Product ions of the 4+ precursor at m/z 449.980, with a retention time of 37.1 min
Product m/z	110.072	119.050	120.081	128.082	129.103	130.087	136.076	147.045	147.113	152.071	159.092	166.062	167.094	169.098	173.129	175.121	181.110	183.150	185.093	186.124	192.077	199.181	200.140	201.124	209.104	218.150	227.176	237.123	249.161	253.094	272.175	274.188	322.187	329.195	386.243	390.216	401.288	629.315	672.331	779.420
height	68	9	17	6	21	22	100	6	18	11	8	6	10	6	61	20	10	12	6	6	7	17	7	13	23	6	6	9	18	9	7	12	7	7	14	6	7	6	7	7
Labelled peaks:
- y1 +K, 147.113
- y2 +A, 218.150
- y4 +PA, 386.243
- y7 +AQH(cam), 779.420
- y7 2+, 390.216
- y1-H2O, 129.103
- y1-NH3, 130.087
- y2-H2O, 200.140
- y2-NH3, 201.124
- a2, 249.161
- internal PA, 169.098
- internal AH-CO, 181.110
- internal AH, 209.104
- internal LAH, 322.187
- imm H, 110.072
- imm Y, 136.076
- imm W, 159.092
Suggested sequence: YLAHWLSM(ox)AQH(cam)PAAK - 25% or YLAHW(ox)LSMAQH(cam)PAAK - 5%
These differ only in where the modification sits.

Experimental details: organism=Homo sapiens. The peptides come from proteins digested with trypsin. Run on Q Exactive, fragmented with HCD.